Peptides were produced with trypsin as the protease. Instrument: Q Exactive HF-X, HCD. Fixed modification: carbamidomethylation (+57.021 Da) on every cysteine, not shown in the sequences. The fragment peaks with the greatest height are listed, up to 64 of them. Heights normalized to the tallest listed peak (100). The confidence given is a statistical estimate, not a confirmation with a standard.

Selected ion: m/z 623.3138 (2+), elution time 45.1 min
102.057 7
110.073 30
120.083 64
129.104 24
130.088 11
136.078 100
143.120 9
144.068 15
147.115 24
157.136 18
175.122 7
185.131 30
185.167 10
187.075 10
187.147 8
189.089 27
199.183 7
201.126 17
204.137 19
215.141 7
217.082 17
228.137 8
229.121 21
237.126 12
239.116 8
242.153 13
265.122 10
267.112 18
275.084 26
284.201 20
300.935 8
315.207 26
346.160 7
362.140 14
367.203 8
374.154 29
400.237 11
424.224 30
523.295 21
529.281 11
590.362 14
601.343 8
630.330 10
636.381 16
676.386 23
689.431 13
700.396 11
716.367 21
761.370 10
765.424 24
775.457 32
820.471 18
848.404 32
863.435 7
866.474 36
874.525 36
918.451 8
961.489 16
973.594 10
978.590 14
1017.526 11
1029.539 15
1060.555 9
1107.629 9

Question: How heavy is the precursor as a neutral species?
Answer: Applying (m/z − 1.00728) × 2 yields 1244.613 Da.

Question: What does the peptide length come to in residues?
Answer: The peptide has 11 residues.

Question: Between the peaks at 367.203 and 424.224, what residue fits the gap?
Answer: With a residue mass of 57.021, glycine (G) matches the gap of 57.021.

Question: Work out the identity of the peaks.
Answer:
y1 +K: 147.12
y2 +G: 204.14
y3 +Y: 367.20
y4 +G: 424.22
y5 +V: 523.30
y6 +I: 636.38
y7 +E: 765.42
y8 +T: 866.47
y9 +Y: 1029.54
b2 +DT: 217.08
y1-H2O: 129.10
y1-NH3: 130.09
b3-H2O: 362.14
a2: 189.09
imm E: 102.06
imm Y: 136.08

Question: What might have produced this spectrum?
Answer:
- DTYTEIVGYGK (very high)

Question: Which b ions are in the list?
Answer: b2.

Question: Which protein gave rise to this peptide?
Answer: LCP family protein (RAK27_08150, A0AAW9K4K3, Carnobacterium maltaromaticum), residues 107 to 117.